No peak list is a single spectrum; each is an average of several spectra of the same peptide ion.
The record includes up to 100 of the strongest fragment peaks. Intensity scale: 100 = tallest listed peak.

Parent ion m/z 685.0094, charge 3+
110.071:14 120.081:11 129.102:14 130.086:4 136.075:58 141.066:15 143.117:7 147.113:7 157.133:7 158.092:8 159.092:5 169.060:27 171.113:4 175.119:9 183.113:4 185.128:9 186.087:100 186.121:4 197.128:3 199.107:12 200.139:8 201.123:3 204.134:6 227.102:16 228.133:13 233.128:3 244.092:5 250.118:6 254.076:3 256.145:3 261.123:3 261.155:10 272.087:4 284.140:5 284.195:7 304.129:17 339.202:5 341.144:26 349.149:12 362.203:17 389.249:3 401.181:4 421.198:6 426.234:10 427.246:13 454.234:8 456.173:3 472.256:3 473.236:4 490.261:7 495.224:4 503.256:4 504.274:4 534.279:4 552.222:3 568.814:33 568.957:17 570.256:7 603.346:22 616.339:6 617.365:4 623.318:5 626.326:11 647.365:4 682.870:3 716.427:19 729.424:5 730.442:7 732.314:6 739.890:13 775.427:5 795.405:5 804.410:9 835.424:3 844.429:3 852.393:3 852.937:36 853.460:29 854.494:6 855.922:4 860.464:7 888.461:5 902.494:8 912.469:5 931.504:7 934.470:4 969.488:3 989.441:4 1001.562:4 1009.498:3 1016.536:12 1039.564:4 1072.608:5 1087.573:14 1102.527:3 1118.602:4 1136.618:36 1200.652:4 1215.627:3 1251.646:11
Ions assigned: 110.071 -> H immonium, 129.102 -> y1-H2O, 130.086 -> y1-NH3, 136.075 -> Y immonium, 147.113 -> y1, 158.092 -> a2, 159.092 -> W immonium, 169.060 -> b2-NH3, 186.087 -> b2, 186.121 -> y2-H2O, 199.107 -> int PE-CO, 200.139 -> int NI-CO, 204.134 -> y2, 227.102 -> int PE, 228.133 -> int NI, 233.128 -> int YP-CO, 244.092 -> int EN, 256.145 -> int PW-CO, 261.123 -> int YP, 261.155 -> y3, 284.140 -> int PW, 341.144 -> int PEN, 349.149 -> b3, 362.203 -> y4, 421.198 -> int PWH, 427.246 -> y8 2+, 454.234 -> int PENI, 473.236 -> y5-NH3, 490.261 -> y5, 534.279 -> int PWHI, 568.814 -> y10 2+, 568.957 -> y15 3+, 603.346 -> y6, 623.318 -> y16 3+, 626.326 -> y11 2+, 647.365 -> int PWHIL, 682.870 -> y12 2+, 716.427 -> y7, 739.890 -> y13 2+, 775.427 -> int PWHILQ, 795.405 -> y14-H2O 2+, 804.410 -> y14 2+, 844.429 -> y15-NH3 2+, 852.937 -> y15 2+, 934.470 -> y16 2+, 1039.564 -> y9, 1118.602 -> y10-H2O, 1136.618 -> y10, 1251.646 -> y11
What it could be:
1) ANYPENIDPWHILQTGGK, confident
Mods: none
Molecular formula: C93H137N25O28
Matched intensity: 67%
Protein: NADPH-dependent aldehyde reductase YqhD (yqhD, Q46856)
Stretches of unproven order: A1-N2

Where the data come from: This sample is of Escherichia coli origin. Ions fragmented via HCD.